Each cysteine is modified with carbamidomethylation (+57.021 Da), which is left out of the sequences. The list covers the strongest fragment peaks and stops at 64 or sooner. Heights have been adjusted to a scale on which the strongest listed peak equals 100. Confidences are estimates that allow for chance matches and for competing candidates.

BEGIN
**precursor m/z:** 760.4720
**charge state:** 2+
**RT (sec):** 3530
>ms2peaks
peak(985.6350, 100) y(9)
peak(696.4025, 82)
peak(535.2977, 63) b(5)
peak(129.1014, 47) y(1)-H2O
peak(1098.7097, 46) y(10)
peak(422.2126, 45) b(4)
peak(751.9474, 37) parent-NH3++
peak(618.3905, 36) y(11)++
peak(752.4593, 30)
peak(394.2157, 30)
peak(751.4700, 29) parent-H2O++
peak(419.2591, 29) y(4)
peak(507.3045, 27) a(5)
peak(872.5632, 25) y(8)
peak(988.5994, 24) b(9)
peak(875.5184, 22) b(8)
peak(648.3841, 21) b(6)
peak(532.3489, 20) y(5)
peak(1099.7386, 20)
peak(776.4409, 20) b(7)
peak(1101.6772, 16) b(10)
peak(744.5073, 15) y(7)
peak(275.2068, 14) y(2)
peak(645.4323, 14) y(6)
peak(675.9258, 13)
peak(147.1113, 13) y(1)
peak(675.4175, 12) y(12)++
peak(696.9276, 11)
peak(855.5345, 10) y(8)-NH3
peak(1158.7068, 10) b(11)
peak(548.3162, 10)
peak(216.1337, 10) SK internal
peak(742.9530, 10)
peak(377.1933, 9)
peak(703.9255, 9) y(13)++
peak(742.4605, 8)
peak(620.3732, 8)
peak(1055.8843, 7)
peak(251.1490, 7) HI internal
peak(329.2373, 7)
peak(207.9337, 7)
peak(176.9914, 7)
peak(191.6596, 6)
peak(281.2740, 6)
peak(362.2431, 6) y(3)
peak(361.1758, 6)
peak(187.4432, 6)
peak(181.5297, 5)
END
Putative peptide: LGNHIIQVLLGSKK (very high)
Mods: none | Molecular formula: C69H122N20O18 | Monoisotopic mass: 1518.9246 Da | Backbone bonds with an ion: 13 of 13 | Protein match: Guanyl-specific ribonuclease pgl-1 (pgl-1, Q9TZQ3) | Protein's organism: Caenorhabditis elegans | Neutral mass: 1518.929 Da

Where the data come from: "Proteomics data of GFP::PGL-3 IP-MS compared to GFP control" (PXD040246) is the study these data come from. Sample origin: Caenorhabditis elegans. Sample details: material: embryos; treatment: heat stress (26 °C); extract: GFP-Trap immunoprecipitation. Proteolytic enzyme: trypsin. For these measurements the instrument was Orbitrap Exploris 480 and fragmentation was done by HCD.